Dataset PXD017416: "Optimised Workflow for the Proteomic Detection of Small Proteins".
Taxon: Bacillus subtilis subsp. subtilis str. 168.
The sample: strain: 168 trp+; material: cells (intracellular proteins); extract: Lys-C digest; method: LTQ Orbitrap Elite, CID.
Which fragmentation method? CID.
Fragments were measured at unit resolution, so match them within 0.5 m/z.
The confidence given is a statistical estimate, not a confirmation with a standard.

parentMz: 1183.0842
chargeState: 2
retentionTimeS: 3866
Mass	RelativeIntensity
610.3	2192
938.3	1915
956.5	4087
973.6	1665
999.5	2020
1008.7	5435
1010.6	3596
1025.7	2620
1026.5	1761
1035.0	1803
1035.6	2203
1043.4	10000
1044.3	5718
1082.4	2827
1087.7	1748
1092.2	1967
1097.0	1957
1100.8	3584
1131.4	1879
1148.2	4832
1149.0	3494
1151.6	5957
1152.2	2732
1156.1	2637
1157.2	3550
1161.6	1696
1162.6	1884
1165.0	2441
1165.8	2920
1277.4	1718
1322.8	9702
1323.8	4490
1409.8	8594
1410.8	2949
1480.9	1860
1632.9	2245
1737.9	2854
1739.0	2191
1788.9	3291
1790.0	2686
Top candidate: GQELTVQEASPESFEGVNIALF (0.90)
Precursor error: +2.3 ppm; Bonds covered: 6 of 21; Taxon: Bacillus subtilis; Neutral mass: 2364.154 Da; Order taken from the database: G1-V6, Q7-E8, P11-E15, G16-V17, N18-F22
Peak labels: {"610.3": "b6-H2O", "956.5": "b9", "1025.7": "b10-H2O", "1043.4": "b10", "1044.3": "b10 iso1", "1322.8": "y12", "1323.8": "y12 iso1", "1409.8": "y13", "1410.8": "y13 iso1", "1480.9": "y14", "1632.9": "b15", "1737.9": "y16", "1739.0": "y16 iso1", "1788.9": "b17", "1790.0": "b17 iso1"}